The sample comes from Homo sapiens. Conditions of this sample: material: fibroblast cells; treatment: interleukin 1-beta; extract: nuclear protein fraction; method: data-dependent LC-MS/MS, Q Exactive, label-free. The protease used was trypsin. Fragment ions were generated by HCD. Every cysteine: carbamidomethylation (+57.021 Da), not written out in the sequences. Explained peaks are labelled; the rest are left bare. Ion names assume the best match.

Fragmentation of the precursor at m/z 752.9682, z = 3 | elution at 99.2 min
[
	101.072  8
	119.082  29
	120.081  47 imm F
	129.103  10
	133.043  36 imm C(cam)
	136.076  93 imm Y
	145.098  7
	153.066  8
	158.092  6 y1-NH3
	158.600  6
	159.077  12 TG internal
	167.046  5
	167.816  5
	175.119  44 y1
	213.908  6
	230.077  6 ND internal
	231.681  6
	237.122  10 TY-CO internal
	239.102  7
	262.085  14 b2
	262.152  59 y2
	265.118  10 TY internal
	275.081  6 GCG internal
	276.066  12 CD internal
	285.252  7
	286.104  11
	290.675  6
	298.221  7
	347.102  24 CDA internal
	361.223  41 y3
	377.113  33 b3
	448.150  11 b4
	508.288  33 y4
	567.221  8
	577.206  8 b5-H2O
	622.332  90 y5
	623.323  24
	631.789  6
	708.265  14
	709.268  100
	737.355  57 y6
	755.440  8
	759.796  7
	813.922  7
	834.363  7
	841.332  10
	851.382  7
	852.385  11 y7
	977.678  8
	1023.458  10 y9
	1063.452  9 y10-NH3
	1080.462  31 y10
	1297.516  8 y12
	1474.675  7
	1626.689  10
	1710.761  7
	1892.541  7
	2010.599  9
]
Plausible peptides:
1. TCDAFTYTGCGGNDN[+0.9840]NFVSR (fair, 80%)
2. TCDAFTYTGCGGNDNN[+0.9840]FVSR (speculative, 15%)
Protein's organism: Homo sapiens; Precursor neutral mass: 2255.883 Da